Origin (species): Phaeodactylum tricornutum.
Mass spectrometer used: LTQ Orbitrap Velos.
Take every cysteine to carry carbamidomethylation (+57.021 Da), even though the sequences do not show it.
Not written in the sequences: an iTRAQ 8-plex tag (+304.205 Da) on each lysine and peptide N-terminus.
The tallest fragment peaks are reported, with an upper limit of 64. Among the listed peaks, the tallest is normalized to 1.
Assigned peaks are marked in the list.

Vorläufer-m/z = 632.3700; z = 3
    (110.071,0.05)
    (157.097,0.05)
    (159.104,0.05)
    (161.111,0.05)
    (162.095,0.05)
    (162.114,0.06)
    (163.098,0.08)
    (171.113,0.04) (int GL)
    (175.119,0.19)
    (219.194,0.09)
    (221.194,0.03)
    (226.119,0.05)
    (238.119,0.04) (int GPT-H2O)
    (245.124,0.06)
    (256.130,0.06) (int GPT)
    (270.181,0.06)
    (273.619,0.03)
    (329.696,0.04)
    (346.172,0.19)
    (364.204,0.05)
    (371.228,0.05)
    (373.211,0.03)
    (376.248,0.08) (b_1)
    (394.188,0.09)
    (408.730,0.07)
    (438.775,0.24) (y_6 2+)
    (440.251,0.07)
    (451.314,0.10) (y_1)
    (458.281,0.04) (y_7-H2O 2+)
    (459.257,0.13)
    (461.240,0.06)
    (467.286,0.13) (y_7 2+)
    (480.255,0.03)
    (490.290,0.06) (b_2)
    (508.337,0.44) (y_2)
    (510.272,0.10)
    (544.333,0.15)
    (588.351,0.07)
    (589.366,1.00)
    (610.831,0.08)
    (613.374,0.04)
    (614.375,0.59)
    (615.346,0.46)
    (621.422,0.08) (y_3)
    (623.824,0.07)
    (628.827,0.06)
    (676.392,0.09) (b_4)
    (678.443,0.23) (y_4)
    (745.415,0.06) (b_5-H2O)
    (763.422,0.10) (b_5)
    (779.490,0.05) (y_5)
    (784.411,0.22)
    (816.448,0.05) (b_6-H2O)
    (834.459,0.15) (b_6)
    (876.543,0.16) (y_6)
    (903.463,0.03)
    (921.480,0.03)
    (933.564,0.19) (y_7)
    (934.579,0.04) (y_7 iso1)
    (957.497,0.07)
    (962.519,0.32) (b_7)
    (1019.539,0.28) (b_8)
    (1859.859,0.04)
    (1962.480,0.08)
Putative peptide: ANVSSAQGPTGLGK [90%]
Modifications: only the fixed ones | Error: +7.8 ppm | Observed mass: 1894.088 Da | Stretches of unproven order: V3-S4